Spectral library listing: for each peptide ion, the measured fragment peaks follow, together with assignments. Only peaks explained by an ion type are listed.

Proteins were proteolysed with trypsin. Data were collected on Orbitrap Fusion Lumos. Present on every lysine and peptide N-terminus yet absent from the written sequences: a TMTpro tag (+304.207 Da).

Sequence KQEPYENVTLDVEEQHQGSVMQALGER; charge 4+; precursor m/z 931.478
110.07 25 immonium H
175.12 10 y1+
266.12 7 int(QH)
330.16 6 int(TLD)
361.18 15 y3+
369.26 12 b1++
433.29 10 b2++
474.26 10 y4+
497.81 65 b3++
504.21 4 int(PYEN)
545.30 12 y5+
579.29 4 y11-H2O++
627.87 19 b5++
656.82 30 y12++
673.36 13 y6+
692.39 29 b6++
711.85 8 y13-H2O++
712.34 13 y13-NH3++
749.41 53 b7++
785.37 5 y14++
798.95 45 b8++
804.40 25 y7+
840.47 16 b9-H2O++
849.47 27 b9++
892.80 14 b17+++
927.22 25 precursor-NH3++++
927.47 30 precursor-NH3++++ isotope
963.53 72 b11++
990.50 16 y9+
1013.06 13 b12++
1047.52 100 y10+
1064.00 9 y19++
1077.58 13 b13++
1158.56 16 y11-NH3+
1175.58 63 y11+
1206.13 11 b15++
1235.08 4 y22++
1312.64 31 y12+
1365.14 6 y24++
1365.65 16 y24++ isotope
1423.67 5 y13-NH3+
1440.70 9 y13+
1569.74 8 y14+
1698.78 8 y15+
1912.87 4 y17+
Est. probability: 99%